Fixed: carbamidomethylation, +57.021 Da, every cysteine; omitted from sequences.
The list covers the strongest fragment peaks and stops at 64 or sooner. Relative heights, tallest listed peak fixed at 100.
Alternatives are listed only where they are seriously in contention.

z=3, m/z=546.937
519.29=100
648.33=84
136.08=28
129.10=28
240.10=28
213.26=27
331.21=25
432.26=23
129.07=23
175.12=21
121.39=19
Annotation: 136.08 is Imm-Y, 175.12 is y1, 240.10 is b2-18, 331.21 is y3, 432.26 is y4, 519.29 is y5, 648.33 is y6
Peptide call: EQVEKDYVESTGVR [good, 90%]
Elemental formula: C69H111N19O27
Calculated monoisotopic mass: 1637.7897 Da
Intensity explained: 76%
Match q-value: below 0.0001
Order not shown by the fragments: E1-V8, G12-V13

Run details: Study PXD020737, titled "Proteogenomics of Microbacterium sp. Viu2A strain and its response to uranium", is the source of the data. Origin (species): Microbacterium sp. The sample was digested using trypsin. Spectra from Q Exactive HF.